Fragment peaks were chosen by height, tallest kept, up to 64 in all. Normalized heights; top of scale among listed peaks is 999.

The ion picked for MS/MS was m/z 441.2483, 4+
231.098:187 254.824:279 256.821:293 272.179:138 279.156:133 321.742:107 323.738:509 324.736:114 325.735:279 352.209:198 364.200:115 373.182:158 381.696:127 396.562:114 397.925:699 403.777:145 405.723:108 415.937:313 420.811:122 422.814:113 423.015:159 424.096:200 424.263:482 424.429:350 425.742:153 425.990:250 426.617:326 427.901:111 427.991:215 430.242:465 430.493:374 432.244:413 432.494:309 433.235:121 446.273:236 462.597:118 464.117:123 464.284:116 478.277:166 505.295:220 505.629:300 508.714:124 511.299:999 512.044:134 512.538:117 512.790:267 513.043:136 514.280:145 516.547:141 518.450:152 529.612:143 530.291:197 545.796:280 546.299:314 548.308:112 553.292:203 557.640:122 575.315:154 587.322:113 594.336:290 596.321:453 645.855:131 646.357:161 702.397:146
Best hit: TEKLVTSKGDKELRTG
Estimated confidence: 0.99
Mods: none
Calculated monoisotopic mass: 1760.9632 Da
Precursor error: +0.5 ppm
Share of listed intensity explained: 28%
Protein: Fibrinogen alpha chain (FGA, P02671)
Location: 430-445
Organism: Homo sapiens
Neutral mass: 1760.964 Da
Order not shown by the fragments: T1-E2, S7-D10, L13-G16
Annotation: y14+++ 511.299, y11++ 596.321, y10++ isotope 546.299, b11++ 594.336, y10++ 545.796, y4+ 446.273, y6++ 352.209, b10++ 530.291, b2+ 231.098, y12++ isotope 646.357, y5+ 575.315, y13++ 702.397, y5-H2O++ 279.156, y12++ 645.855, y10+++ 364.200, b11+++ 396.562

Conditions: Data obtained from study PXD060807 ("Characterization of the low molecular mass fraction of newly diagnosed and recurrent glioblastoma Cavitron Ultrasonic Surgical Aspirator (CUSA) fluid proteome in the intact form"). In terms of species, the sample is from Homo sapiens. Experimental condition: material: CUSA fluid from 5-ALA positive periphery; clinical group: recurrent glioblastoma; extract: <10 kDa filtrate, intact peptides (FASP); pooling: pooled across patients. Take into account that no protease digestion was applied to these peptides. Analysis was carried out on LTQ Orbitrap Elite.